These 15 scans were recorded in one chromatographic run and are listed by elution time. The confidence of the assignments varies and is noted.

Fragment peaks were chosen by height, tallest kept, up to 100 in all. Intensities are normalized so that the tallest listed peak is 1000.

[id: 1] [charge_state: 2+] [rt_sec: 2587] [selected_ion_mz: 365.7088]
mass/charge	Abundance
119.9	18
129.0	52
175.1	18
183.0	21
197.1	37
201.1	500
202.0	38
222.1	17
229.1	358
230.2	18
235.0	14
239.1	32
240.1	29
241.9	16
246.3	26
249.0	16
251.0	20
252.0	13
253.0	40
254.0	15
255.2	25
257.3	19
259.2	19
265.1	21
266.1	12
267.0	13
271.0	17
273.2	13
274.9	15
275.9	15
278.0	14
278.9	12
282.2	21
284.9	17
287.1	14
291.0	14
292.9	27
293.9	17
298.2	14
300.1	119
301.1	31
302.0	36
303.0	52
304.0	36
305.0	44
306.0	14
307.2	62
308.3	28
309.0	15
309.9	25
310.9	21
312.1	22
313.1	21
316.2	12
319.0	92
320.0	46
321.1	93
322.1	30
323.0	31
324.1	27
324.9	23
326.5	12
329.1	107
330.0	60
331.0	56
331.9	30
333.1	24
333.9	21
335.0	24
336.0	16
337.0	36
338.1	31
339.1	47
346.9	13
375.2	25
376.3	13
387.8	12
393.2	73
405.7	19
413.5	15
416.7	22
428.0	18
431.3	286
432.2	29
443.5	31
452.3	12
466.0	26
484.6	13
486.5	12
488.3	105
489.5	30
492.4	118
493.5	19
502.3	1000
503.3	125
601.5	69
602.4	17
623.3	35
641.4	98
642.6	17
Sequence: DLAGKGVA (75%); alternatively DIAKNVA (10%)
Explained peaks (best match): 201.1 a2; 229.1 b2; 246.3 y3; 282.2 b3-H2O; 300.1 b3; 321.1 b7(2+); 339.1 b4-H2O; 431.3 y5; 432.2 y5 13C; 502.3 y6; 503.3 y6 13C; 623.3 b7-H2O; 641.4 b7; 642.6 b7 13C

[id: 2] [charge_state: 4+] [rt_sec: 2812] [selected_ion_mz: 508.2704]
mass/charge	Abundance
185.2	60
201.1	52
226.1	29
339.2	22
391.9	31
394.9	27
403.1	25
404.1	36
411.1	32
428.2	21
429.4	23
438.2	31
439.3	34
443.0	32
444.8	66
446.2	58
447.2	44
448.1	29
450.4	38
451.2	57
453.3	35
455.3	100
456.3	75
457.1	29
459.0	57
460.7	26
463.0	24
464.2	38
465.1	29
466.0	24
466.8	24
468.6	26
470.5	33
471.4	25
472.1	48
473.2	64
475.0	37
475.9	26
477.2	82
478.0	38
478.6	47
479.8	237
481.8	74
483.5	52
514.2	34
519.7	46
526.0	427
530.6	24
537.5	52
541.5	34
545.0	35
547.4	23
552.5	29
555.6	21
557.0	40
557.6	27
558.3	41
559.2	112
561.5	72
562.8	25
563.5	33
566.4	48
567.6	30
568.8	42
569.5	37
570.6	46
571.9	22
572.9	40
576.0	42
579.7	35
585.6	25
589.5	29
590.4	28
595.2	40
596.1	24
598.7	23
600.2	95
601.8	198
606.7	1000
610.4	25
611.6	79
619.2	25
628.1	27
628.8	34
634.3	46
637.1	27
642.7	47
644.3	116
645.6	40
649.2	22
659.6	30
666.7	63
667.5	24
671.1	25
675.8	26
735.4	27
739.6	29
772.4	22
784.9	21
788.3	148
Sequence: no confident match

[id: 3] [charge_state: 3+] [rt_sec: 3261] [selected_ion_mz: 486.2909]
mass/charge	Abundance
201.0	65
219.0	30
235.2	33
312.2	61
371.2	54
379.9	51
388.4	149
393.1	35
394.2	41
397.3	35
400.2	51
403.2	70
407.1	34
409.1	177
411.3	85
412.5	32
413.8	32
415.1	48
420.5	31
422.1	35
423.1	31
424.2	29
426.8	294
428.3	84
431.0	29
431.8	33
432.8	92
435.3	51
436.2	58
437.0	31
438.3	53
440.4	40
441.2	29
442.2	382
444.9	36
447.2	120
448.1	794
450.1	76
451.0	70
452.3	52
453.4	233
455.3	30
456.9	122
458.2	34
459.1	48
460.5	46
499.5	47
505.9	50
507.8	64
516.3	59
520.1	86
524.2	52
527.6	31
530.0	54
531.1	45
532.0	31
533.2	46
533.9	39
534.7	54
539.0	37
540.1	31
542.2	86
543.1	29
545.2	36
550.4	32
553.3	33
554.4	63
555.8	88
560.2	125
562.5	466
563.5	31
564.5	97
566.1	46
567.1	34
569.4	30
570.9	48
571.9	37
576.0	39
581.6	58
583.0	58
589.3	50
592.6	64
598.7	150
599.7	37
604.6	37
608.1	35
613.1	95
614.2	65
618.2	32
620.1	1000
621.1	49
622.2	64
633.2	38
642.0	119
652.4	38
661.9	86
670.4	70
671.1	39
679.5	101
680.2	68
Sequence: DQRLQSRIIKTV (65%)
Explained peaks: 409.1 y7(2+); 448.1 y11(3+); 555.8 b9(2+); 620.1 b10(2+)

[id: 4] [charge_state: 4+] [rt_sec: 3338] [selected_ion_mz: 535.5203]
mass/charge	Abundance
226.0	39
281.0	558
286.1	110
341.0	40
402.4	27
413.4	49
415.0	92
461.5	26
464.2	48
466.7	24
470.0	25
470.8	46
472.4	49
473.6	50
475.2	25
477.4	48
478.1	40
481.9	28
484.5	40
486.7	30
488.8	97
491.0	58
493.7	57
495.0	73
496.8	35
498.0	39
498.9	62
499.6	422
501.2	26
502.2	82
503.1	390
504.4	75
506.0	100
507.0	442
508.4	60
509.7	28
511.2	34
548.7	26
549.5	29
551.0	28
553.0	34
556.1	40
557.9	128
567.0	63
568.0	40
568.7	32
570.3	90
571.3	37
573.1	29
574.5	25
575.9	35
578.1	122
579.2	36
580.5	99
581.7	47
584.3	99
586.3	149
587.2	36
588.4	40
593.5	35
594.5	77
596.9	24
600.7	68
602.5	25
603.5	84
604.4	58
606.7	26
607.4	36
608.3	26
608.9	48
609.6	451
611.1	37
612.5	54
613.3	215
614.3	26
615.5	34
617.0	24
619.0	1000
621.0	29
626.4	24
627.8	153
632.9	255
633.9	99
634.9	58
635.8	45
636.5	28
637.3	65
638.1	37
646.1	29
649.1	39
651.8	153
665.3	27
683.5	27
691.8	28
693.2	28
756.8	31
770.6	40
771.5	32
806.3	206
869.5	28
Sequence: DKANEAEKVFGANDRAHPAV (80%)
Explained peaks: 286.1 y3; 557.9 b10-H2O(2+); 578.1 y11(2+); 586.3 b11-H2O(2+); 619.0 b17(3+); 627.8 y12(2+); 632.9 y18(3+)

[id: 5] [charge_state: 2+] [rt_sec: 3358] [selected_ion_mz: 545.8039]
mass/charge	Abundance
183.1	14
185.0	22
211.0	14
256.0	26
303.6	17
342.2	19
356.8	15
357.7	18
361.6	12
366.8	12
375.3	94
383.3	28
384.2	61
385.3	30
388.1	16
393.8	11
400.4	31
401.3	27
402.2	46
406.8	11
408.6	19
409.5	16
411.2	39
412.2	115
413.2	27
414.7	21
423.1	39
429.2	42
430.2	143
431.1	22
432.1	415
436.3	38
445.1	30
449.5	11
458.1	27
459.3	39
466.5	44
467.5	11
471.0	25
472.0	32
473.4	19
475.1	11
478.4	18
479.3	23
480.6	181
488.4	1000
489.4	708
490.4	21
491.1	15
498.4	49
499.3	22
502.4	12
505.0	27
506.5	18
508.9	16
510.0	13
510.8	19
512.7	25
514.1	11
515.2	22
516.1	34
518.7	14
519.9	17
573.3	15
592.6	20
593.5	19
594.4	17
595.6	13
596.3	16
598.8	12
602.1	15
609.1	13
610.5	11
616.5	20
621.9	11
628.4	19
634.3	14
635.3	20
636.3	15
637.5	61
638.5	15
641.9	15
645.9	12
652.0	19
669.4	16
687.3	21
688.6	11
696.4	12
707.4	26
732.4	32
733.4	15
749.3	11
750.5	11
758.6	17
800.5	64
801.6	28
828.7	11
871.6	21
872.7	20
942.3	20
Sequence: DSAYRRPLL (95%)
Intensity explained: 35% | Bond coverage: 4 of 8 | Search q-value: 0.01 | From protein: Probable clathrin heavy chain (chc1, Q10161) | Residues: 959-967 | Species: Schizosaccharomyces pombe
Explained peaks: 185.0 b2-H2O; 256.0 b3-H2O; 375.3 b6(2+); 480.6 b8(2+); 488.4 y8(2+); 498.4 y4; 499.3 y4 13C; 637.5 y5-NH3; 638.5 y5-NH3 13C; 732.4 b6-NH3; 733.4 b6-NH3 13C; 800.5 y6-NH3; 801.6 y6-NH3 13C; 871.6 y7-NH3

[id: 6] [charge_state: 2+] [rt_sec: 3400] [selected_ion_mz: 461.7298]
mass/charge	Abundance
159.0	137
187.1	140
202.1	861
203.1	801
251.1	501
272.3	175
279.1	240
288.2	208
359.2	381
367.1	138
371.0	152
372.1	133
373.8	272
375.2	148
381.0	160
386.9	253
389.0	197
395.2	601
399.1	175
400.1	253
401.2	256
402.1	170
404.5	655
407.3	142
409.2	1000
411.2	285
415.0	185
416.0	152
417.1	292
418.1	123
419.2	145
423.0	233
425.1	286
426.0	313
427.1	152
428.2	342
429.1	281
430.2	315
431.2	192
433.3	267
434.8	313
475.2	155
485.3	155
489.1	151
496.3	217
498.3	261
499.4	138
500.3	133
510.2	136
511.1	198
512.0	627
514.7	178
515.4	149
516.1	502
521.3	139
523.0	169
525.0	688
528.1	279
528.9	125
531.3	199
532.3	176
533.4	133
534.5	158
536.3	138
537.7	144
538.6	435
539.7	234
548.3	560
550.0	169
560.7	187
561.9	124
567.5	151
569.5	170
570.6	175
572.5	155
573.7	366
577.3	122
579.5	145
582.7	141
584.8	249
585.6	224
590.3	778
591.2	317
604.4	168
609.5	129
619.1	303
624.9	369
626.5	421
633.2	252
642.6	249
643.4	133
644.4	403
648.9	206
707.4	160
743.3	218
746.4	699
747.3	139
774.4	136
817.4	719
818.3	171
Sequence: DYKPELAS (98%)
Intensity explained: 17% | Bond coverage: 7 of 7 | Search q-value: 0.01 | From protein: Probable 26S proteasome regulatory subunit rpn6 (rpn6, Q9P7S2) | Residues: 306-313 | Species: Schizosaccharomyces pombe
Explained peaks: 251.1 a2; 279.1 b2; 404.5 y7(2+); 407.3 b3; 419.2 y4; 516.1 y5; 633.2 b5; 644.4 y6; 746.4 b6; 747.3 b6 13C; 817.4 b7; 818.3 b7 13C

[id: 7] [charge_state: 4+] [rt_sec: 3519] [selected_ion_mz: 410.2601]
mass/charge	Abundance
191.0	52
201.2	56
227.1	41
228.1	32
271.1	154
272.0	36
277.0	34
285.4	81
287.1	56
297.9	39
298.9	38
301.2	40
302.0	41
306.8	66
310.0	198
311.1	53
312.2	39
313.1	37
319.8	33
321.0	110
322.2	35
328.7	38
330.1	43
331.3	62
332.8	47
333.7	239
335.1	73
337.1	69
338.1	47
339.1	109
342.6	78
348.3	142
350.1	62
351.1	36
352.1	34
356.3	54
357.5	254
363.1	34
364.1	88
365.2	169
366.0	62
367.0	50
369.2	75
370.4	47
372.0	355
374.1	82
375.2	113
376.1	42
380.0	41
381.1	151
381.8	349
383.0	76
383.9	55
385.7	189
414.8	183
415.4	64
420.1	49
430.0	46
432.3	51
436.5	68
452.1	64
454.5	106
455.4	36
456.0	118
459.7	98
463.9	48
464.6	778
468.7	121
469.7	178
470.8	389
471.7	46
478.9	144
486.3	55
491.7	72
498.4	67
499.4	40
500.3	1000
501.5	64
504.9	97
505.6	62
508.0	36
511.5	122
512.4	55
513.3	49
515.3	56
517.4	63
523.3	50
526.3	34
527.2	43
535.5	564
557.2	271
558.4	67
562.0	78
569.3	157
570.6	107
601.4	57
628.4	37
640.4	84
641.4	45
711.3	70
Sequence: not identified

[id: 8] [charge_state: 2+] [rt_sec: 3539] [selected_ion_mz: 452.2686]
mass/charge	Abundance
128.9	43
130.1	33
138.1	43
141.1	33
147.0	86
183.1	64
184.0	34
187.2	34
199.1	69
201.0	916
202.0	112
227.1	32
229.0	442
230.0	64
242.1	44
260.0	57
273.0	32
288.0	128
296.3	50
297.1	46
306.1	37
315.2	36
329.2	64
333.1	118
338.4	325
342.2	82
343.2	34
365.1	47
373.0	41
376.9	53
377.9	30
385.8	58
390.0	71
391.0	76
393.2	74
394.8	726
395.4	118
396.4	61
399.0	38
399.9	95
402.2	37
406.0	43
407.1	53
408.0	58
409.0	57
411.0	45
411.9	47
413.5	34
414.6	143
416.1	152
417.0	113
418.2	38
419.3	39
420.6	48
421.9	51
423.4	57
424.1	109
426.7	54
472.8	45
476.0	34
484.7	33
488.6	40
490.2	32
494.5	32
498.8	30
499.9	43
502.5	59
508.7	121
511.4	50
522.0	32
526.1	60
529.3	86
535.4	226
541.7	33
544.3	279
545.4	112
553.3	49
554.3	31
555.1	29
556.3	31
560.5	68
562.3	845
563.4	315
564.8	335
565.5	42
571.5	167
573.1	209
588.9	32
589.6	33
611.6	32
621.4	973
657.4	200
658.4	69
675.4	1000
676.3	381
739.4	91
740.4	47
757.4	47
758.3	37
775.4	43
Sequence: DLIKTWK (90%)
Intensity explained: 52% | Bond coverage: 5 of 6 | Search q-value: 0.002 | From protein: Aminopeptidase 1 (ape1, Q9USX1) | Residues: 602-608 | Species: Schizosaccharomyces pombe
Explained peaks: 147.0 y1; 201.0 a2; 229.0 b2; 315.2 y2-H2O; 333.1 y2; 338.4 y5(2+); 342.2 b3; 394.8 y6(2+); 416.1 y3-H2O; 544.3 y4-H2O; 545.4 y4-H2O 13C; 553.3 b5-H2O; 562.3 y4; 563.4 y4 13C; 571.5 b5; 657.4 y5-H2O; 675.4 y5; 676.3 y5 13C; 739.4 b6-H2O; 757.4 b6

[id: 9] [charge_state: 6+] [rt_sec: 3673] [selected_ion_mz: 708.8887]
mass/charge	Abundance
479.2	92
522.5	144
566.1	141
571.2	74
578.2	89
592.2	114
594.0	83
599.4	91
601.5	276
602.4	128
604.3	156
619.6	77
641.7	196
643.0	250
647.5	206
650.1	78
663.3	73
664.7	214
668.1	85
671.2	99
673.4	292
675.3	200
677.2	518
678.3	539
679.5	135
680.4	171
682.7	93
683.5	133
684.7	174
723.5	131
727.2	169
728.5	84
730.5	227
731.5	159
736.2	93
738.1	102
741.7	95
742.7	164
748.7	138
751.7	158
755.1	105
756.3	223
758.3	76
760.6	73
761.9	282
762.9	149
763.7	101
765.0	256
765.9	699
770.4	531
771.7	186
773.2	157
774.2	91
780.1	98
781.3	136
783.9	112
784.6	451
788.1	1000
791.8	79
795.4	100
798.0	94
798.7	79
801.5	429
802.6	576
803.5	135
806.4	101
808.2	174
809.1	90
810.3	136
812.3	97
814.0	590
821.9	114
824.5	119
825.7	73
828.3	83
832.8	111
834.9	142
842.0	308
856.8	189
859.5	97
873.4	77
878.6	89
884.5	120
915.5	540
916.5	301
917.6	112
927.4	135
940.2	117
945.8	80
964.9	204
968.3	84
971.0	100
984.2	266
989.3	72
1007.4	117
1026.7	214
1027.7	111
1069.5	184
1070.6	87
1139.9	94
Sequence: DAKINEAKKRFNEHKEKLGAIRGGGSLQEKNAELRAEL (95%)
Intensity explained: 17% | Bond coverage: 6 of 37 | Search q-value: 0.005 | From protein: Uncharacterized protein C458.02c (SPAC458.02c, Q9P3W6) | Residues: 22-59 | Species: Schizosaccharomyces pombe
Explained peaks: 601.5 y5; 602.4 y5 13C; 730.5 y6; 770.4 b20(3+); 801.5 y7; 814.0 y23(3+); 915.5 y8; 916.5 y8 13C

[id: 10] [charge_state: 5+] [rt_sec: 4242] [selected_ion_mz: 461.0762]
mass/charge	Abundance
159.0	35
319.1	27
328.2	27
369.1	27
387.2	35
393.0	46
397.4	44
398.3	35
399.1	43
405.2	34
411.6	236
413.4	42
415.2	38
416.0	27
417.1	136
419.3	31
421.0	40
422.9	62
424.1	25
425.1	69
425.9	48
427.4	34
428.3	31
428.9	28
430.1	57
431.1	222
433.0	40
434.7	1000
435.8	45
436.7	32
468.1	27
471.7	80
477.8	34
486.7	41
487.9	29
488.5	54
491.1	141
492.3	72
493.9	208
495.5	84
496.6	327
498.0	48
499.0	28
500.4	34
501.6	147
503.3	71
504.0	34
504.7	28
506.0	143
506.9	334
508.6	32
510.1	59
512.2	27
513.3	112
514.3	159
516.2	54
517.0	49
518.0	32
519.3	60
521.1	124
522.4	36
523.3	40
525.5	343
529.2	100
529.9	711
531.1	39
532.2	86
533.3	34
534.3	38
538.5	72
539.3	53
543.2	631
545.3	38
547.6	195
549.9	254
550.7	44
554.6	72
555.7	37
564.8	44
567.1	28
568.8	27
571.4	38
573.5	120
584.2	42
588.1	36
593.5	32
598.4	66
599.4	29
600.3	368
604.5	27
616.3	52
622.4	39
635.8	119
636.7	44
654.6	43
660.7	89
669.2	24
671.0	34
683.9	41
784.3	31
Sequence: unidentified

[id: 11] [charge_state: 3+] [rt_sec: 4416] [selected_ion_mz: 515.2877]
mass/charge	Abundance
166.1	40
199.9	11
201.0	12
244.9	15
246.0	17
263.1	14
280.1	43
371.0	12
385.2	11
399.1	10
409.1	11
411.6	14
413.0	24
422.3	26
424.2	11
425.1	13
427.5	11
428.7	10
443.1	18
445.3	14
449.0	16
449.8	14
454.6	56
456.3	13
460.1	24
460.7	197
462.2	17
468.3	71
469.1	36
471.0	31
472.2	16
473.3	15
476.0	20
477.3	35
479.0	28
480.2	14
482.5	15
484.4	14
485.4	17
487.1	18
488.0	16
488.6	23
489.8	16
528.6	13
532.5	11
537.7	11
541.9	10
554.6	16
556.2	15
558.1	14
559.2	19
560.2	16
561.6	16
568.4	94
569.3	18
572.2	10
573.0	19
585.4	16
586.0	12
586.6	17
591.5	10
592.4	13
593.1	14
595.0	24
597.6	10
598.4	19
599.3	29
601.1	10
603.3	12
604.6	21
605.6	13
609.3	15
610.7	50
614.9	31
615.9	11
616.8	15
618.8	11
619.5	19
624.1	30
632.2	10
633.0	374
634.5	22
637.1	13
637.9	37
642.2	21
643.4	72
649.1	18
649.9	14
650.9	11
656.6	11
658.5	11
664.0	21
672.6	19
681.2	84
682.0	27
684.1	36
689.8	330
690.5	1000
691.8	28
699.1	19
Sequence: DKHITKVLSLENF (95%)
Intensity explained: 31% | Bond coverage: 4 of 12 | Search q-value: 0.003 | From protein: Putative uncharacterized hydrolase C1020.07 (SPCC1020.07, O59760) | Residues: 219-231 | Species: Schizosaccharomyces pombe
Explained peaks: 166.1 y1; 280.1 y2; 460.7 b12(3+); 468.3 b8(2+); 568.4 b10(2+); 633.0 b11(2+); 681.2 b12-H2O(2+) or b12-NH3(2+); 689.8 b12(2+)

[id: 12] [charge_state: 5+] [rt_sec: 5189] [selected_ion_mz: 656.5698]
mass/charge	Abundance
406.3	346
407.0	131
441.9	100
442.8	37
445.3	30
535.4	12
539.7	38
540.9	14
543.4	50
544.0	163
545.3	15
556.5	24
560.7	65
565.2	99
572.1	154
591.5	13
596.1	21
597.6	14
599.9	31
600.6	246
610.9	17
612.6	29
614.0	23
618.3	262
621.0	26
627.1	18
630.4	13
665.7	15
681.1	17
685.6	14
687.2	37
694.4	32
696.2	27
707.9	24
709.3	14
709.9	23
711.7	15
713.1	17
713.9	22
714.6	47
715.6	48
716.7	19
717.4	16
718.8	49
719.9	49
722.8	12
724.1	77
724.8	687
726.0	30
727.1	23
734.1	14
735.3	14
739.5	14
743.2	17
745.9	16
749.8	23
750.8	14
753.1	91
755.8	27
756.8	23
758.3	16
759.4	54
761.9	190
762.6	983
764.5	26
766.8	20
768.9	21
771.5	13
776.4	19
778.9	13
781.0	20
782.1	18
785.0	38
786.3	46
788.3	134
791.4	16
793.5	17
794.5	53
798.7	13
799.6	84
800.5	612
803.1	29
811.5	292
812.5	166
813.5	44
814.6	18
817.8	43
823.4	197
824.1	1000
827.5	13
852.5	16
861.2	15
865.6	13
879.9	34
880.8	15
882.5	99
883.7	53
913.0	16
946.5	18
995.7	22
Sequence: none found

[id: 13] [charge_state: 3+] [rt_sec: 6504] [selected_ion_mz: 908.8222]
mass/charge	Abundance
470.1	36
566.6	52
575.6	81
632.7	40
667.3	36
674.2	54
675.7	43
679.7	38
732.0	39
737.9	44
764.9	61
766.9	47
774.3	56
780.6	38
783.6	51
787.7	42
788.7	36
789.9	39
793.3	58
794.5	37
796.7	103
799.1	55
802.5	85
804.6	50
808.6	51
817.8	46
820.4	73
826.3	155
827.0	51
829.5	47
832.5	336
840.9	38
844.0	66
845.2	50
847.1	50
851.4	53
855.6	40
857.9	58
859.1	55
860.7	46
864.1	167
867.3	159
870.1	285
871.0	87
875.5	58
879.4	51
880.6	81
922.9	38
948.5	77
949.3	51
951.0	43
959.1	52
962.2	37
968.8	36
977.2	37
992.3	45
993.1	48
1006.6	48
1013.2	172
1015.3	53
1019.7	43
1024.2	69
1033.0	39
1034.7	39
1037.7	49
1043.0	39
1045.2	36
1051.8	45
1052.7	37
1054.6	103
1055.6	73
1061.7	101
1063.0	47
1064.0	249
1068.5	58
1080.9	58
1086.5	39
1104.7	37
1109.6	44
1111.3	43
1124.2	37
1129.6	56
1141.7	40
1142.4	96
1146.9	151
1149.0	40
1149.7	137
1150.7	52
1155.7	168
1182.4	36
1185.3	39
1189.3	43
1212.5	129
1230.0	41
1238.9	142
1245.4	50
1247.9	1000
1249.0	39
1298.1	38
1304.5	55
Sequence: DDKYLARVTVGQSISVYETPSLALV (90%)
Intensity explained: 38% | Bond coverage: 7 of 24 | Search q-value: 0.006 | From protein: Eukaryotic translation initiation factor 3 subunit B (SPAC25G10.08, Q10425) | Residues: 318-342 | Species: Schizosaccharomyces pombe
Explained peaks: 829.5 y8; 832.5 y23(3+) or b23(3+); 867.3 b16(2+); 870.1 b24(3+); 1013.2 b18(2+); 1054.6 b19-H2O(2+); 1064.0 b19(2+); 1146.9 b21-H2O(2+); 1155.7 b21(2+); 1212.5 b22(2+); 1238.9 b23-H2O(2+) or y23-H2O(2+); 1247.9 y23(2+) or b23(2+)

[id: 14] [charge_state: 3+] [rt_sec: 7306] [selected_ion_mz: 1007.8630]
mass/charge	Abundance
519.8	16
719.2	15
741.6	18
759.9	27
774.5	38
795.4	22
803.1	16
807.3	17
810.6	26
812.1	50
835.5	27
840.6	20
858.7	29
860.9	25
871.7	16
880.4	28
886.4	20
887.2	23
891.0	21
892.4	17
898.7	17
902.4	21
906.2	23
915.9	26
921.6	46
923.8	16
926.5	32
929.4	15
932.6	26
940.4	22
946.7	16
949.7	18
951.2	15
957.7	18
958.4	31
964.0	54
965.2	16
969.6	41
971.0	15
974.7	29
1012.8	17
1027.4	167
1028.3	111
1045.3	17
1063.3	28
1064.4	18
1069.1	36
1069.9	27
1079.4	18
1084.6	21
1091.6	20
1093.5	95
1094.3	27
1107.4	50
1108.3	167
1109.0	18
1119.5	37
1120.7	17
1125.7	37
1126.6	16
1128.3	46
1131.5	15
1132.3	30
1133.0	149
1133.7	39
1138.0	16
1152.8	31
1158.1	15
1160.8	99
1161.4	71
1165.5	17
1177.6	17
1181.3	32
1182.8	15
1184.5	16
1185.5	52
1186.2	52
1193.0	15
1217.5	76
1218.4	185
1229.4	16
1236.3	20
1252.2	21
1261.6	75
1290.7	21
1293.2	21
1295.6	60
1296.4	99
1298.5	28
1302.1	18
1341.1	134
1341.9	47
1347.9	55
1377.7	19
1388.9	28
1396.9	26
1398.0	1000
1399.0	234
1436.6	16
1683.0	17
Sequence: none found

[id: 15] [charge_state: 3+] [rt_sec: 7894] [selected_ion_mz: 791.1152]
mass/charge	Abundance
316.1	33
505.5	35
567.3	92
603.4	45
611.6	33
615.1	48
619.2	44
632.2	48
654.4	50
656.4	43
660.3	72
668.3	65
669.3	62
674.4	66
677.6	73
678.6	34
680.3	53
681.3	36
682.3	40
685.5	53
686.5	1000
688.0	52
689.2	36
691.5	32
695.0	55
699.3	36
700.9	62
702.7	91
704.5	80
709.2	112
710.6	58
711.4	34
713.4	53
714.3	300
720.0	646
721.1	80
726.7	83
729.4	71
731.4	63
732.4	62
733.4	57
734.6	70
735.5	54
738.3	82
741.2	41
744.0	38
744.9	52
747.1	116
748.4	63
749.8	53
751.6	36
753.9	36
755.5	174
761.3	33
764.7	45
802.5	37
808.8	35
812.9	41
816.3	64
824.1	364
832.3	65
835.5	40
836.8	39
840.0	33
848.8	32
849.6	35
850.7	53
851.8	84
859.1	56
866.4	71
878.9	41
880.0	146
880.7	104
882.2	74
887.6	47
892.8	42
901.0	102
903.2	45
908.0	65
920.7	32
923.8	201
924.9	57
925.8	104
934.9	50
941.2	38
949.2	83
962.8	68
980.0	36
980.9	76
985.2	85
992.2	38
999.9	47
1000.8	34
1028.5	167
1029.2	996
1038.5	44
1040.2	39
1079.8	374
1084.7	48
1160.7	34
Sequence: no reliable match

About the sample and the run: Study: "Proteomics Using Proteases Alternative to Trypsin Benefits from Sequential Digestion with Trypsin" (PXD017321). organism=Schizosaccharomyces pombe OY26. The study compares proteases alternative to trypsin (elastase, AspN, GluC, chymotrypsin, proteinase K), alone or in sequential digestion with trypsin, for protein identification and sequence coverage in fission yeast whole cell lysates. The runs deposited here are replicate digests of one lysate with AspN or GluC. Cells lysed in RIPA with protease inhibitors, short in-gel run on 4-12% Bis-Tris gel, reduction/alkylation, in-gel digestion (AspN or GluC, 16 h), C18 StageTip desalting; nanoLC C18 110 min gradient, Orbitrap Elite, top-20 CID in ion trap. Sample conditions: strain: oy26; material: whole cell lysate; extract: in-gel digest with AspN. Protein cleavage by Asp-N. Fragment spectra were generated by CID and measured on LTQ Orbitrap Elite. Expect fragment mass errors of up to 0.5 m/z.